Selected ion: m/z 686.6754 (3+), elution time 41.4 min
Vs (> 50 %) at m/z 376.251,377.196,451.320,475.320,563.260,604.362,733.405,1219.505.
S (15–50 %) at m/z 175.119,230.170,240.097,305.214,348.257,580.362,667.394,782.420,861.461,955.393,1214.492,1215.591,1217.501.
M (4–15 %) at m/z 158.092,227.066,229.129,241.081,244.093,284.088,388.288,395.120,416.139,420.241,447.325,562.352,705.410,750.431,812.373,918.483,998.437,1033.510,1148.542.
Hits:
* [TMTpro]-AVEEQGDDQDSEK[TMTpro] - 99%
PTMs: a TMTpro tag on the N-terminus and a TMTpro tag on K13 | Mass error: -0.1 ppm | Explained intensity: 57% | Bond coverage: 12 of 12 | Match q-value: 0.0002 | Protein match: Heterogeneous nuclear ribonucleoprotein U-like protein 2 (Hnrnpul2, Q00PI9) | Precursor neutral mass: 2057.004 Da | Residues whose order the peaks leave open: none
Assigned peaks: 451.32 = y1, 580.36 = y2, 667.39 = y3, 782.42 = y4, 376.25 = b1, 475.32 = b2, 604.36 = b3, 733.41 = b4, 861.46 = b5, 918.48 = b6, 1033.51 = b7, 1148.54 = b8, 562.35 = y2-H2O, 348.26 = a1, 447.33 = a2, 705.41 = a4, 244.09 = int(DQ), 416.14 = int(QGDD), 305.21 = intact tag

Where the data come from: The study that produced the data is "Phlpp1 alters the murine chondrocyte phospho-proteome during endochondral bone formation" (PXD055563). This one is from Mus musculus. Conditions of this sample: material: chondrocytes; extract: total protein (unenriched); fraction: 07. Protease for the digest: trypsin. Instrument | Orbitrap Fusion Lumos.